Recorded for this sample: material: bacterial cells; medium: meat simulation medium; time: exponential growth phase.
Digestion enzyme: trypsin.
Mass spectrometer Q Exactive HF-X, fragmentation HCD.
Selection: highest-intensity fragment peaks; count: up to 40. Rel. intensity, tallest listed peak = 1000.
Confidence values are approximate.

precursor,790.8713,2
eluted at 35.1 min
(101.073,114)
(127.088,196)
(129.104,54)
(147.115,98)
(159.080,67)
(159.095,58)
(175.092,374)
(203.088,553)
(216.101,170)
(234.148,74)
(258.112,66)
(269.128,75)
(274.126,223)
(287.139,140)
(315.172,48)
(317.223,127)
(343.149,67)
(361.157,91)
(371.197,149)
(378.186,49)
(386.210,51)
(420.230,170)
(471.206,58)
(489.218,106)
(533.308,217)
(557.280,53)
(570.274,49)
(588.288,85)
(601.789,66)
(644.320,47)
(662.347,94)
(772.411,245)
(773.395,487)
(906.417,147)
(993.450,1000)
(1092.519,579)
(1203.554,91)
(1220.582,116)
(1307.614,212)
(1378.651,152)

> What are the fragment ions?
101.073 Imm-Q
129.104 y1-H2O
147.115 y1
159.080 int AS
175.092 a2
203.088 b2
216.101 int SQ
269.128 int ASQ-H2O
274.126 b3
287.139 int ASQ
315.172 int SQV
317.223 y3
343.149 b4-H2O
361.157 b4
386.210 int ASQV
471.206 b5-H2O
489.218 b5
570.274 b6-H2O
588.288 b6
601.789 y11-H2O 2+
662.347 y6
906.417 y8
993.450 y9
1092.519 y10
1203.554 y11-NH3
1220.582 y11
1307.614 y12
1378.651 y13

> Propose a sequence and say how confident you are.
1. AMASQVSDEESEGLK (prob. 99%)

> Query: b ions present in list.
b2, b3, b4, b5 and b6.

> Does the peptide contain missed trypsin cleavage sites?
Count: 0.

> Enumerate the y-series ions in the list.
y1, y3, y6, y8, y9, y10, y11, y12 and y13.

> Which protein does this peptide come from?
Protein GrpE (grpE, A0AAW9JZN9, Carnobacterium maltaromaticum), residues 94 to 108.